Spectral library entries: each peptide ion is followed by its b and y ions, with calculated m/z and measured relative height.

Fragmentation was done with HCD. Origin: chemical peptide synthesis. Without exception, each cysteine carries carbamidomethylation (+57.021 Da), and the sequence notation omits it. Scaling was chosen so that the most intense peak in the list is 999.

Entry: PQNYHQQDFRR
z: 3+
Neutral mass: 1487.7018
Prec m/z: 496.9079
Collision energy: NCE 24
175.119 / 62 y1
226.119 / 186 b2
239.648 / 216 y3 2+
340.162 / 24 b3
425.220 / 62 y6 2+
493.749 / 115 y7 2+
575.281 / 110 y8 2+
632.302 / 999 y9 2+
640.284 / 21 b5
657.802 / 48 b10 2+
696.332 / 614 y10 2+
896.401 / 18 b7
1011.428 / 82 b8

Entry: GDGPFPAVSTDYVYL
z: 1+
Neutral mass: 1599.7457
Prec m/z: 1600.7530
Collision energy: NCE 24
474.198 / 22 b5
642.288 / 75 b7
741.357 / 471 b8
828.389 / 148 b9
860.404 / 33 y7
929.436 / 92 b10
959.472 / 55 y8
1044.463 / 192 b11
1127.562 / 424 y10
1207.527 / 293 b12
1274.630 / 8 y11
1306.595 / 999 b13
1371.683 / 50 y12
1428.705 / 176 y13
1469.658 / 544 b14

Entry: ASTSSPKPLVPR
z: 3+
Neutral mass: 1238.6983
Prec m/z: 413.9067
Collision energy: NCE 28
136.589 / 5 y2 2+
159.076 / 194 b2
175.119 / 33 y1
186.124 / 4 y3 2+
272.172 / 196 y2
291.192 / 270 y5 2+
355.240 / 46 y6 2+
371.240 / 92 y3
403.766 / 222 y7 2+
447.282 / 317 y8 2+
484.324 / 86 y4
490.798 / 381 y9 2+
541.322 / 999 y10 2+
581.377 / 938 y5
584.838 / 874 y11 2+
659.336 / 3 b7
709.472 / 39 y6
806.525 / 173 y7
869.473 / 7 b9
893.557 / 26 y8
980.589 / 18 y9